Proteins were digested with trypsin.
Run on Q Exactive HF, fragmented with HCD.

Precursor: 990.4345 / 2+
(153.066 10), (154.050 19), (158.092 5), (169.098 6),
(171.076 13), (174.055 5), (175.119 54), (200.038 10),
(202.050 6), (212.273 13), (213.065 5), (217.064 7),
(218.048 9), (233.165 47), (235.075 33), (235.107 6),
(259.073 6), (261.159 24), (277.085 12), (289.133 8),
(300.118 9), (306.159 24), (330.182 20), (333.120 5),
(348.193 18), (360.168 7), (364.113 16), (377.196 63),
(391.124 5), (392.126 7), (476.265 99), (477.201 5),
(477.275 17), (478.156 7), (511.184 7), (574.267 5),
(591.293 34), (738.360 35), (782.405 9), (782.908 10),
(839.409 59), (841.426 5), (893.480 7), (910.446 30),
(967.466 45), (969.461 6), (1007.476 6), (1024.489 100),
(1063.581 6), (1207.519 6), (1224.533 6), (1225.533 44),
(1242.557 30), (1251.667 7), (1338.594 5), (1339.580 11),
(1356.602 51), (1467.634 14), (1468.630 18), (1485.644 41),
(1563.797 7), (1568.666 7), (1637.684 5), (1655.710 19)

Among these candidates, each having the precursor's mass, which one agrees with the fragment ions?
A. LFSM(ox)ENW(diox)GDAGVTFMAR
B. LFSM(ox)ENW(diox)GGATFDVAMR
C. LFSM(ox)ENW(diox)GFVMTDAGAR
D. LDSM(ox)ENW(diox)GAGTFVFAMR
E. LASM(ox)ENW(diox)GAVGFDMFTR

LFSM(ox)ENW(diox)GGATFDVAMR, candidate B.

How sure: 0.90
Matched peaks:
y1-17 158.092
y1 175.119
internal-SM(ox)-18 217.064
a2 233.165
internal-SM(ox) 235.075
internal-FS 235.107
internal-M(ox)E-18 259.073
b2 261.159
internal-M(ox)E 277.085
y2-17 289.133
y2 306.159
b3-18 330.182
internal-NW(diox) 333.120
b3 348.193
y3-17 360.168
y3 377.196
y4 476.265
internal-FSM(ox)E 511.184
y5-17 574.267
y5 591.293
y6 738.360
y7 839.409
y8 910.446
y9 967.466
y10 1024.489
y11-17 1225.533
y11 1242.557
y12-18 1338.594
y12-17 1339.580
y12 1356.602
y13-18 1467.634
y13-17 1468.630
y13 1485.644
y15-64 1655.710